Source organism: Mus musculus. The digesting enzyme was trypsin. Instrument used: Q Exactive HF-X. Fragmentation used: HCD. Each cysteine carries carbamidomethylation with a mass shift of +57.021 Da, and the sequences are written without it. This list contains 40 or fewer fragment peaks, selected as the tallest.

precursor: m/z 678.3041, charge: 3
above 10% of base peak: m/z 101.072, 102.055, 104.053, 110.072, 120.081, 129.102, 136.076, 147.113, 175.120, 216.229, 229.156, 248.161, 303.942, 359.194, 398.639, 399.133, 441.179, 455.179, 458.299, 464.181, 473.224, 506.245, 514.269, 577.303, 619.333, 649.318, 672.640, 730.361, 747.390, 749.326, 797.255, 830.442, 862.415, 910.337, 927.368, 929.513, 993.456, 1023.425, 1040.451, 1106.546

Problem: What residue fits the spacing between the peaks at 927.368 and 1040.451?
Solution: The gap comes to 113.083. The residue that fits is leucine or isoleucine (L/I), residue mass 113.084.

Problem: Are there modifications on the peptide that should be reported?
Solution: The answer is no.

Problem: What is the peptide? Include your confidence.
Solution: QSDCHGEIIMDQLEETK
Match confidence: 99%

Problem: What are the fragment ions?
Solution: 993.46 y8, 862.42 y7, 910.34 b8-NH3, 797.26 b7-NH3, 398.64 b7-H2O++, 129.10 y1-H2O, 455.18 b8-H2O++, 110.07 immonium H, 104.05 immonium M, 1023.43 b9-NH3, 248.16 y2, 619.33 y5, 927.37 b8, 399.13 b7-NH3++, 506.25 y4, 1106.55 y9, 101.07 a1, 747.39 y6, 730.36 y6-NH3, 464.18 b8++, 147.11 y1, 1040.45 b9, 102.06 immonium E, 473.22 internal LEET, 359.19 y3-H2O

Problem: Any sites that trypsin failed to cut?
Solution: Zero.